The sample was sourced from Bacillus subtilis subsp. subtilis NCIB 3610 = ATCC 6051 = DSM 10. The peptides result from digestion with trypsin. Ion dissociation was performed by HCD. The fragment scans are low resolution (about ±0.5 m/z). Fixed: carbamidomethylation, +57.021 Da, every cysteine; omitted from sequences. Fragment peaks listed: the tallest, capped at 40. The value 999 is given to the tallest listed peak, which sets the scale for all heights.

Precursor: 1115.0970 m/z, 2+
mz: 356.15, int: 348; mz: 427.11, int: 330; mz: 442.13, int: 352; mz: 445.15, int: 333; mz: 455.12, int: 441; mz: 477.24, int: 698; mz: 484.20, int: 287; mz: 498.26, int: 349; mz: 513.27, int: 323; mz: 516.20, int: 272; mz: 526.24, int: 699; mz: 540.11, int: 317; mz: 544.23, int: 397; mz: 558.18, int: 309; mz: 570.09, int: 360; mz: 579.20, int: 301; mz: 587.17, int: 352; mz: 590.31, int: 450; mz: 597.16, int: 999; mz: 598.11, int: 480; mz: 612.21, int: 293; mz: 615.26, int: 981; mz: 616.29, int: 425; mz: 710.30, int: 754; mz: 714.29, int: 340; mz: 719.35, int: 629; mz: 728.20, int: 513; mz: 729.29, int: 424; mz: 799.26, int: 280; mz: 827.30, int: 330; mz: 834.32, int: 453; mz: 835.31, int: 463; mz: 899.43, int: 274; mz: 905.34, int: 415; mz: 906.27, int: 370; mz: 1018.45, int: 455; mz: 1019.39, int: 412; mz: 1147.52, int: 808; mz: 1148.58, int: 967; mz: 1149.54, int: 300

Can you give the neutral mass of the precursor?
(m/z − 1.00728) × 2 = 2228.179 Da.

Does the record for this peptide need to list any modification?
No, none to report.

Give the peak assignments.
y4 = 477.24 | y5 = 590.31 | y6 = 719.35 | y7 = 834.32 | y8 = 905.34 | y9 = 1018.45 | y10 = 1147.52 | b7 = 544.23 | b8 = 615.26 | b9 = 728.20 | b10 = 827.30 | b7-H2O = 526.24 | b9-H2O = 710.30 | a7 = 516.20 | b8 iso1 = 616.29

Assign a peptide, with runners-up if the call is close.
GLGSSAAAIVAAIELADELCGLK (confidence 0.99)

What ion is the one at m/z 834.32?
m/z 834.32 is y7: the last 7 residues (DELCGLK), charge 1+.

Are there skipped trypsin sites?
Zero missed sites.

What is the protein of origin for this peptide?
Homoserine kinase (thrB, P04948), residues 95 to 117.

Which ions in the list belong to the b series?
b7, b8, b9 and b10.